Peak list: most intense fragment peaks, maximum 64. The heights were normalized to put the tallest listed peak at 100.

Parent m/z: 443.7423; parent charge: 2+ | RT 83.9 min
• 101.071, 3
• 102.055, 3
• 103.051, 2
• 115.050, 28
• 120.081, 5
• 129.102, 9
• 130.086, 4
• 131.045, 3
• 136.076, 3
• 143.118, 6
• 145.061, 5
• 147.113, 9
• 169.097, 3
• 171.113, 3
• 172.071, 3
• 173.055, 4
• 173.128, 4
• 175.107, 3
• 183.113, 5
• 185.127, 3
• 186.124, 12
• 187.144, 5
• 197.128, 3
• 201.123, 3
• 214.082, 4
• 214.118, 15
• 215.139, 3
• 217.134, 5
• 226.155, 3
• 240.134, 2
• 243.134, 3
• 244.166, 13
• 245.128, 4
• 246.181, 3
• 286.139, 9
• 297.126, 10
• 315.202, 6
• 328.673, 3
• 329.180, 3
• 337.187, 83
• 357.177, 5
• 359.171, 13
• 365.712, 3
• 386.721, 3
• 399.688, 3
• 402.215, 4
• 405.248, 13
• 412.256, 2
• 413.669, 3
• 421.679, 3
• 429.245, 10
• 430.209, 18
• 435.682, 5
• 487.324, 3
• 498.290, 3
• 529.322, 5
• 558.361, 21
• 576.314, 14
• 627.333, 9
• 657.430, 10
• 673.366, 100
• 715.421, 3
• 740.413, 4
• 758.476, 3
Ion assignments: [(147.11, "y1"), (244.17, "y2"), (315.20, "y3"), (429.25, "y4"), (576.31, "y5"), (673.37, "y6"), (337.19, "y6^2+"), (386.72, "y7^2+"), (115.05, "b1"), (214.12, "b2"), (129.10, "y1-18"), (130.09, "y1-17"), (226.16, "y2-18"), (328.67, "y6-17^2+"), (186.12, "a2"), (169.10, "internal-AP"), (197.13, "internal-VP"), (217.13, "internal-PF-28"), (245.13, "internal-PF"), (359.17, "internal-PFN"), (430.21, "internal-PFNA"), (120.08, "F immonium")]
Call: [Carbamyl]-AVPFNAPK
Confidence: 0.99
Theoretical neutral mass: 885.4709 Da | Precursor mass error: -0.9 ppm | Intensity explained: 65% | Bonds covered: 7 of 7 | Protein match: Coiled-coil domain-containing protein 124 (CCDC124, Q96CT7) | Protein positions: 216-223 | Taxon: Homo sapiens | Measured neutral mass: 885.470 Da | Residues whose order the peaks leave open: none

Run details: The sample derives from Homo sapiens. Experimental condition: material: cells; strain: 143B.TK- and its rho0 derivative (mixed); method: SILAC labelling, Q Exactive; silac mix: rho0 cells versus parental 143B.TK- cells. The proteins underwent trypsin digestion. Frag. method: HCD.